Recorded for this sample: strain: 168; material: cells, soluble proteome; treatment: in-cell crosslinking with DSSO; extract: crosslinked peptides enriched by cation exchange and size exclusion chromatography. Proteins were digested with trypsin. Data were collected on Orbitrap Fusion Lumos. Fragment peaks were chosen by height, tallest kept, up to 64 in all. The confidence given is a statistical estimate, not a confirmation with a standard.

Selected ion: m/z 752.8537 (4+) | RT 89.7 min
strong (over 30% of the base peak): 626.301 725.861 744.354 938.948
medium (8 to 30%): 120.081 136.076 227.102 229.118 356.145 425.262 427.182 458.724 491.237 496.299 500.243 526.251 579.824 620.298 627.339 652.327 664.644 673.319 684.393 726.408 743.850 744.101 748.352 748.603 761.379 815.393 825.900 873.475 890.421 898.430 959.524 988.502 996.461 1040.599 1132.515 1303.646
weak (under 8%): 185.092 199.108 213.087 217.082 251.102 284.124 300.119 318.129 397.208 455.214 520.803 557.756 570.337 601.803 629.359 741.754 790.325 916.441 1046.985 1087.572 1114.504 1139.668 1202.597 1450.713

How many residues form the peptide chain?
Its length is 27 residues.

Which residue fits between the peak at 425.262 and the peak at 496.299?
Between the peaks lies a gap of 71.037, matching alanine (A), for which the residue mass is 71.037.

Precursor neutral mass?
3007.386 Da; that is (m/z − 1.00728) times 4.

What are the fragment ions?
y3 (425.26), y4 (496.30), y5 (627.34), y6 (726.41), y7 (873.48), y8 (988.50), y9 (1087.57), y10 (1202.60), y10²⁺ (601.80), y11 (1303.65), y11²⁺ (652.33), y12 (1450.71), y12²⁺ (725.86), y13²⁺ (761.38), y14²⁺ (825.90), y15²⁺ (890.42), y16²⁺ (938.95), y16³⁺ (626.30), y17²⁺ (996.46), y17³⁺ (664.64), y18²⁺ (1046.99), b3 (284.12), b4 (397.21), b5 (526.25), b6 (673.32), b7 (744.35), b8 (815.39), b9 (916.44), b11 (1132.52), b9-H2O (898.43), b11-H2O (1114.50), prec-H2O⁴⁺ (748.35), prec-NH3⁴⁺ (748.60), int PD-CO (185.09), int PE-CO (199.11), int PD (213.09), int TD (217.08), int PE (227.10), int DI (229.12), int TTD-H2O (300.12), int TTD (318.13), int PEE (356.15), int PEEA (427.18), int PDIE (455.21), imm(F) (120.08)

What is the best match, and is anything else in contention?
1. APDIEFAATTDPEEAFTDVDFVMAHIR (fairly confident)

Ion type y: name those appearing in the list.
y3, y4, y5, y6, y7, y8, y9, y10, y11, y12, y13, y14, y15, y16, y17 and y18.

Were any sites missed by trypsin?
None.

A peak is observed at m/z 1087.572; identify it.
The ion y9 accounts for m/z 1087.572: the last 9 residues (VDFVMAHIR), charge 1+.